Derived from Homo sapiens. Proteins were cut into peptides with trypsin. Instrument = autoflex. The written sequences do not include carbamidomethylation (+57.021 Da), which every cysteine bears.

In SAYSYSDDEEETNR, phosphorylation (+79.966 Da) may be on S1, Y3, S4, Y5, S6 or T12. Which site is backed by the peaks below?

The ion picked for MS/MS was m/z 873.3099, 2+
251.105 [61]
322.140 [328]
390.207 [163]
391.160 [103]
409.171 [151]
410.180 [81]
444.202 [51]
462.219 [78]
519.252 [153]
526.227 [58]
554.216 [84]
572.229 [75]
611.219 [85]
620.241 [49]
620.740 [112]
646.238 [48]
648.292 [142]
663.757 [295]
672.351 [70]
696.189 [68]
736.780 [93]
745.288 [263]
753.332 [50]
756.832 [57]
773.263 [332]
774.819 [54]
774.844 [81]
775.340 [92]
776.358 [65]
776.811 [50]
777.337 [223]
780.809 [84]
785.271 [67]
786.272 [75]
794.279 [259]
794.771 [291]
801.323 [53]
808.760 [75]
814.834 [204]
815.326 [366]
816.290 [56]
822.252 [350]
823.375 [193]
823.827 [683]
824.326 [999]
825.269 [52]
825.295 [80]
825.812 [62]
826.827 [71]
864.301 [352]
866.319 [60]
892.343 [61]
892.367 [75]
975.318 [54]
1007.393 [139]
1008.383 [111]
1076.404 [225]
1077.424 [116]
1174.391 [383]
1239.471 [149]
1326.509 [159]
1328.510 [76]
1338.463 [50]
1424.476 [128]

With the modification on S6 there is a fit to b5 at 572.229 and y9 at 1174.391; with it on Y5 there is not. Judged by b4 at 409.171, b5 at 572.229 and y9 at 1174.391, the fit is to S6 and not to S4. It is S6, and not Y3, that fits b3 at 322.140, b4 at 409.171 and y9 at 1174.391. Localized to S6: SAYSYS(ph)DDEEETNR.

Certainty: firm
Peaks accounted for:
mz,ion
390.207,y3
519.252,y4
648.292,y5
777.337,y6
892.367,y7
1007.393,y8
1174.391,y9
1424.476,y11
794.279,y12(2+)
322.140,b3
409.171,b4
572.229,b5
1076.404,y9-H3PO4
1239.471,y10-H3PO4
620.241,y10-H3PO4(2+)
1326.509,y11-H3PO4
663.757,y11-H3PO4(2+)
745.288,y12-H3PO4(2+)
785.271,y12-H2O(2+)
780.809,y13-H3PO4(2+)
391.160,b4-H2O
554.216,b5-H2O
824.326,p-H3PO4(2+)
864.301,p-H2O(2+)
251.105,YS internal